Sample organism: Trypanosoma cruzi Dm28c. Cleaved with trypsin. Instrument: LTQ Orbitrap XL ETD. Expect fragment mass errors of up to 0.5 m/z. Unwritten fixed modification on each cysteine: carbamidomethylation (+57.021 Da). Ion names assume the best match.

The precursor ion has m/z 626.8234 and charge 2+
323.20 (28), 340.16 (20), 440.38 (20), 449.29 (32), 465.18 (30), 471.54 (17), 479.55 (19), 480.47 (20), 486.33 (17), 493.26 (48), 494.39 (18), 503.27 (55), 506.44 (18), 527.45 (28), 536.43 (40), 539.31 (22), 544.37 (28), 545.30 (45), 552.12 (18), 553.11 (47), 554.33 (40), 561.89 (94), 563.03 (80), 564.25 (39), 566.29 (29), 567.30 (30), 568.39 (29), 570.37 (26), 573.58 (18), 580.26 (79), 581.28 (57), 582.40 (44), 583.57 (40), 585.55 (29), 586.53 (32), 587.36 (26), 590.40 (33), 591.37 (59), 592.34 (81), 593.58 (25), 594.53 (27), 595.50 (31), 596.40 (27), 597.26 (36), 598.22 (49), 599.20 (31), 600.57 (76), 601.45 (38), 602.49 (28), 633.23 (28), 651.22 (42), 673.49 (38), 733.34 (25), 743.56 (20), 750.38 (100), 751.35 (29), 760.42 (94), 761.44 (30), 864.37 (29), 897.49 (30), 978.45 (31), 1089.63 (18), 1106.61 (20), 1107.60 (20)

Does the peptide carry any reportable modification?
Yes, it carries acetylation on the N-terminus.

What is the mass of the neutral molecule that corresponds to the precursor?
1251.632 Da; that is (m/z − 1.00728) times 2.

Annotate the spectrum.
{"y8^2+": 449.29, "y4-NH3": 486.33, "b4": 493.26, "b4 M+1": 494.39, "y4": 503.27, "y9^2+": 506.44, "y10^2+": 570.37, "b5": 580.26, "b6-H2O": 633.23, "b6": 651.22, "y6": 673.49, "b7-NH3": 733.34, "b7": 750.38, "b7 M+1": 751.35, "y7": 760.42, "y7 M+1": 761.44, "b8": 864.37, "y8": 897.49, "b9": 978.45, "b10": 1106.61}

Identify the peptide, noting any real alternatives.
#1 [+42.0106]-AQNHSAVNNKK - 0.99

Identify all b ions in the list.
b4, b5, b6, b7, b8, b9 and b10.